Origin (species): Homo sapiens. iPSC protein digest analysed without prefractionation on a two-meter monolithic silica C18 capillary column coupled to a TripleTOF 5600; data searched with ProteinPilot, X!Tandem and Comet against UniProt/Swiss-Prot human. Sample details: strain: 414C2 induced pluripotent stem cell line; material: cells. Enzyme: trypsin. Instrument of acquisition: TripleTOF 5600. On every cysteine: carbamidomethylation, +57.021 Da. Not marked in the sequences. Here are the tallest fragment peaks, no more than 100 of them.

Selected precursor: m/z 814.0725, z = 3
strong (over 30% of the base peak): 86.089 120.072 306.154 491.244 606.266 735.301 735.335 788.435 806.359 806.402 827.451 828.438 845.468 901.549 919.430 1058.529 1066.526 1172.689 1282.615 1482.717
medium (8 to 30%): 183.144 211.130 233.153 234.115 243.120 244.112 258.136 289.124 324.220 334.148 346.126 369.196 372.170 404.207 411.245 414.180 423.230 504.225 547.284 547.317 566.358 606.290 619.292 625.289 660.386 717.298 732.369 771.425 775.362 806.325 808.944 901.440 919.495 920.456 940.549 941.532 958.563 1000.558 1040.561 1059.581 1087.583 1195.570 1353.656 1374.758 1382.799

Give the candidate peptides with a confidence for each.
WFSTPLLLEASEFLAEDSQEK (99%)

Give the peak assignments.
y7 = 806.36; y9 = 1066.53; y4 = 491.24; y6 = 735.30; b7 = 845.47; y5 = 606.27; y8 = 919.43; a2 = 306.15; b7-H2O = 827.45; y10 = 1195.57; internal PLLLE = 566.36; y3 = 404.21; a9 = 1059.58; y8-H2O = 901.44; y6-H2O = 717.30; b6 = 732.37; b4-H2O = 504.23; b5 = 619.29; b9 = 1087.58